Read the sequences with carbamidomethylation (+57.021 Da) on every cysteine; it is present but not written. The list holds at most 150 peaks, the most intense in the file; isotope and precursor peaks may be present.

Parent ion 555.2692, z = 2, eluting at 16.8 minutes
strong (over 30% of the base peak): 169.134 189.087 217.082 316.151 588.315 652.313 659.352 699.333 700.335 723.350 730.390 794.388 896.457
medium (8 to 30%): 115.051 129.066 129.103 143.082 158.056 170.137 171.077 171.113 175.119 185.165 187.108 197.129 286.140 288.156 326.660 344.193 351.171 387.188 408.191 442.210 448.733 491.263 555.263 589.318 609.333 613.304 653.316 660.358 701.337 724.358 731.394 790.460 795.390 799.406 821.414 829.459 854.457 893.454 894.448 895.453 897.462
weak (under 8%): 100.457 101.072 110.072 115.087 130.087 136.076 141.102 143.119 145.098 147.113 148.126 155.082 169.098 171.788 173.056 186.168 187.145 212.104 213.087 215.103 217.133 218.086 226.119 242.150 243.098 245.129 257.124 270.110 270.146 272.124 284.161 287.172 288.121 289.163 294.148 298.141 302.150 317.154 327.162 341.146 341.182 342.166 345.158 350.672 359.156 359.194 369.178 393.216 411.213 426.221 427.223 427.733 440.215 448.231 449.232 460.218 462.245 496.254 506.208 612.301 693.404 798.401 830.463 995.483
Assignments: 147.11 [y1 +K], 294.15 [y2 +M[Oxidation]], 351.17 [y3 +G], 408.19 [y4 +G], 652.31 [y6 +PF], 326.66 [y6++], 723.35 [y7 +A], 794.39 [y8 +A], 893.45 [y9 +V], 217.08 [b2 +TD], 316.15 [b3 +V], 387.19 [b4 +A], 129.10 [y1-H2O], 130.09 [y1-NH3], 287.17 [y3-CH4SO], 344.19 [y4-CH4SO], 491.26 [y5-CH4SO], 588.32 [y6-CH4SO], 659.35 [y7-CH4SO], 730.39 [y8-CH4SO], 829.46 [y9-CH4SO], 298.14 [b3-H2O], 369.18 [b4-H2O], 440.22 [b5-H2O], 189.09 [a2], 288.16 [a3], 359.19 [a4], 242.15 [internal VAA], 286.14 [internal DVA], 302.15 [internal PFG], 506.21 [internal PFGGM[Oxidation]], 218.09 [b2 isotope], 317.15 [b3 isotope], 327.16 [y6++ isotope], 589.32 [y6-CH4SO isotope], 653.32 [y6 isotope], 660.36 [y7-CH4SO isotope], 724.36 [y7 isotope], 731.39 [y8-CH4SO isotope], 795.39 [y8 isotope], 830.46 [y9-CH4SO isotope]
Rank 1: TDVAAPFGGM[Oxidation]K
How sure: secure, 99%
Modifications: oxidation on M10; Calculated monoisotopic mass: 1108.5223 Da; Precursor error: +1.4 ppm; Share of listed intensity explained: 54%; Backbone bonds with an ion: 8 of 10; Protein match: Mitochondrial 10-formyltetrahydrofolate dehydrogenase (Aldh1l2, Q8K009); Residues whose order the peaks leave open: T1-D2, P6-F7

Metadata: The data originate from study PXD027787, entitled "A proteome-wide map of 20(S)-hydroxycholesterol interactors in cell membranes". Sample from Mus musculus. The sample: strain: NIH3T3; material: cell lysate; extract: biotinylated 20(S)-hydroxycholesterol probe pulldown. Cleaved with trypsin. Ion dissociation was performed by HCD.